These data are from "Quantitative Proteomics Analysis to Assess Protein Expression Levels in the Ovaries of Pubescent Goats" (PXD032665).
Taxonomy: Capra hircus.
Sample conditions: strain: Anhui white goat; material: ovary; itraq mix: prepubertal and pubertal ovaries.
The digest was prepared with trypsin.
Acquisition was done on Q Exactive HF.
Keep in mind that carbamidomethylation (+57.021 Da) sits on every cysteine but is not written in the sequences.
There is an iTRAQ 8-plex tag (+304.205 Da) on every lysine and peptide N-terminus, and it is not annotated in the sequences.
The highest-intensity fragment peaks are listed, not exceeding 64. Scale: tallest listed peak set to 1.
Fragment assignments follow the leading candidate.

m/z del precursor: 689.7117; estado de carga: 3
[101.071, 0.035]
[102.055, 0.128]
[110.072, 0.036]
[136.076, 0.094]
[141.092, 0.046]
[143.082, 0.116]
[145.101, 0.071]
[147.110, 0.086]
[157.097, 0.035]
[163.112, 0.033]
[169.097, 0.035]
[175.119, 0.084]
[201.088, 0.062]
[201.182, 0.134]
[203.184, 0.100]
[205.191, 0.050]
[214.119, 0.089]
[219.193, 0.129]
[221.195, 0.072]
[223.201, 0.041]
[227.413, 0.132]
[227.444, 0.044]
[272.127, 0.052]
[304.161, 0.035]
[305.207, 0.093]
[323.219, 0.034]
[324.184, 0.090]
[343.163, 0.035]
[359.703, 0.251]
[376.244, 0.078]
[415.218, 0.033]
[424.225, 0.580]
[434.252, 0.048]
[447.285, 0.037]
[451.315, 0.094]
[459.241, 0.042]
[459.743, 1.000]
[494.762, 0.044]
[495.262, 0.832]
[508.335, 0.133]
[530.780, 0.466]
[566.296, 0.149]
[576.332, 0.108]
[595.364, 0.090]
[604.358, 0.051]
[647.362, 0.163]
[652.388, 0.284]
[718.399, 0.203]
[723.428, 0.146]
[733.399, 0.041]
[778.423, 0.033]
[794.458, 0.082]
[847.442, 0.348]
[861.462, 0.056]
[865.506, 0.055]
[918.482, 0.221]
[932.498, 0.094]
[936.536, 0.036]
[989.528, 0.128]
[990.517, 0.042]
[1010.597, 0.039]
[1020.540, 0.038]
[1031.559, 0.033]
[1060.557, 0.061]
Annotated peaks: 102.055: immonium E | 214.119: int. AAA | 376.244: b1 | 447.285: b2 | 451.315: y1 | 508.335: y2 | 576.332: b3 | 595.364: y3 | 647.362: b4 | 652.388: y4 | 718.399: b5 | 723.428: y5 | 794.458: y6 | 847.442: b6 | 865.506: y7 | 918.482: b7 | 936.536: y8 | 989.528: b8 | 1060.557: b9
Candidate sequences:
1. AAEAAEAAAAAAAAGSGK - 99%
Modified residues: only the fixed ones; Elemental formula: C73[13C]14H147N25[15N]2O30; Mass error: -4.1 ppm; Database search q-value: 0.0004; Protein match: Zinc finger TRAF-type-containing protein 1 (ZFTRAF1, A0A452E0U9); Location: 89-106; Organism: Capra hircus